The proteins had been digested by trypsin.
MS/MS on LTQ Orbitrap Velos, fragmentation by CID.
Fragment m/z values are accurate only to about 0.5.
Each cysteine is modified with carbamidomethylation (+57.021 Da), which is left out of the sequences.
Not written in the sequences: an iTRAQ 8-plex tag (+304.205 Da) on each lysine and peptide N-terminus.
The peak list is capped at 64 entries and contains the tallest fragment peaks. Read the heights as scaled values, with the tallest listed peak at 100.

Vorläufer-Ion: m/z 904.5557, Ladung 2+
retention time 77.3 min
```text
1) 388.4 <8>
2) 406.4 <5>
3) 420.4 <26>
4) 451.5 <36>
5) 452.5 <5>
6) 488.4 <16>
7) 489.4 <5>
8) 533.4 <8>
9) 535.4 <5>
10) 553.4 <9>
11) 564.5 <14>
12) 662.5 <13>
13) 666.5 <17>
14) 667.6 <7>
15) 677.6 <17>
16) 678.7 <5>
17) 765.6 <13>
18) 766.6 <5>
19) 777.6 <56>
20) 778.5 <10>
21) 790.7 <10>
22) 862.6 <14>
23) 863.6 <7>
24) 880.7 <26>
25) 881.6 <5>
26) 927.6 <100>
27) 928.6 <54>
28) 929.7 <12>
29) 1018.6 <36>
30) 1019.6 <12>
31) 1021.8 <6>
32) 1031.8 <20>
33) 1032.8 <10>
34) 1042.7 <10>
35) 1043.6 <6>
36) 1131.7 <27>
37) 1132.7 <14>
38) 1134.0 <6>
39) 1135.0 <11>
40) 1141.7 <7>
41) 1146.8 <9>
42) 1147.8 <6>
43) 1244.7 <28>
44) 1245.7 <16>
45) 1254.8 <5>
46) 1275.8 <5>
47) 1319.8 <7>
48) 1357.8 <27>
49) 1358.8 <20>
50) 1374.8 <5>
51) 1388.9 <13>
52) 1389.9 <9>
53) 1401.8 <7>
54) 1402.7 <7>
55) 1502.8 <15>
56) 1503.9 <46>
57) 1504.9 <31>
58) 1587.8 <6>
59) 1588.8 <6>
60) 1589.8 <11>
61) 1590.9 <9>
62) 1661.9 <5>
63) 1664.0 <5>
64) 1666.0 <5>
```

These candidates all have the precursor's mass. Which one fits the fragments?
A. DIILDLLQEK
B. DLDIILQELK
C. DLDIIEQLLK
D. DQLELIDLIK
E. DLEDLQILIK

Answer: E
Totals of matched b and y ions: 6 for A, 8 for B, 10 for C, 11 for D and 16 for E.

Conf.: high, 99%
Peak annotations: b1 (420.4), y1 (451.5), y1 iso1 (452.5), b2 (533.4), y2 (564.5), b3 (662.5), y3 (677.6), y3 iso1 (678.7), b4 (777.6), b4 iso1 (778.5), y4 (790.7), a5 (862.6), b6 (1018.6), b6 iso1 (1019.6), y6 (1031.8), y6 iso1 (1032.8), b7 (1131.7), b7 iso1 (1132.7), y7 (1146.8), y7 iso1 (1147.8), b8 (1244.7), b8 iso1 (1245.7), y8 (1275.8), b9 (1357.8), b9 iso1 (1358.8), y9 (1388.9), y9 iso1 (1389.9)